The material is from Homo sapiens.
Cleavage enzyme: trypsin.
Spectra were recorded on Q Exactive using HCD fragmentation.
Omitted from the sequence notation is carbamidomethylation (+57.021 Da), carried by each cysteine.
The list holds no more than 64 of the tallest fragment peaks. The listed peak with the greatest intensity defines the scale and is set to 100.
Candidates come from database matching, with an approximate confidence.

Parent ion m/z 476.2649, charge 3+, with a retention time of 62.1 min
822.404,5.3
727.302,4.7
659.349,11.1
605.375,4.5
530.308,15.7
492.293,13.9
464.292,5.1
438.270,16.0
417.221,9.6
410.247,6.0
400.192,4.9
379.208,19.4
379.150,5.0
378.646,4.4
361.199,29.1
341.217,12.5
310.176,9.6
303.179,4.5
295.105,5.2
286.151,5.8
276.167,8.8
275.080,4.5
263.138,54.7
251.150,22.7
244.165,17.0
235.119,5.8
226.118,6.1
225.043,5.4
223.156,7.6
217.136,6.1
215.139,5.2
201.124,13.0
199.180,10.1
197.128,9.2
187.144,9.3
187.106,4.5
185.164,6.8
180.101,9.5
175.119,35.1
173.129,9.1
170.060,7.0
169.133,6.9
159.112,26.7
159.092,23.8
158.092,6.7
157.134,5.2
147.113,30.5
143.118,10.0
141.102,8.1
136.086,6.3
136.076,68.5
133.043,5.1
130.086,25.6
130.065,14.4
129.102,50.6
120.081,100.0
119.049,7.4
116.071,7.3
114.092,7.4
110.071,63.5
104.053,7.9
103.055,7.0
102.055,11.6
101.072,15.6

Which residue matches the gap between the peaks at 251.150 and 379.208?
The spacing of 128.058 matches glutamine (Q), whose residue mass is 128.059.

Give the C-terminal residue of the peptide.
R, that is, arginine.

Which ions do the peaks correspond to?
101.072 is imm. Q, 102.055 is imm. E, 110.071 is imm. H, 136.076 is imm. Y, 158.092 is y1-NH3+, 175.119 is y1+, 223.156 is a2+, 251.150 is b2+, 286.151 is y2-NH3+, 303.179 is y2+, 361.199 is b3-H2O+, 379.208 is b3+, 400.192 is y3-NH3+, 417.221 is y3+, 492.293 is b4+, 530.308 is y4+, 605.375 is b5+, 659.349 is y5+, 822.404 is y6+

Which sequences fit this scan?
HLQIIYEINQR [very strong, 99%]

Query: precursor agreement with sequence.
A theoretical m/z of 476.2649 puts the error at 0.0 ppm.

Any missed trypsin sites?
No, none.

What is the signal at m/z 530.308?
m/z 530.308 represents y4+, namely the last 4 residues (INQR), charge 1+.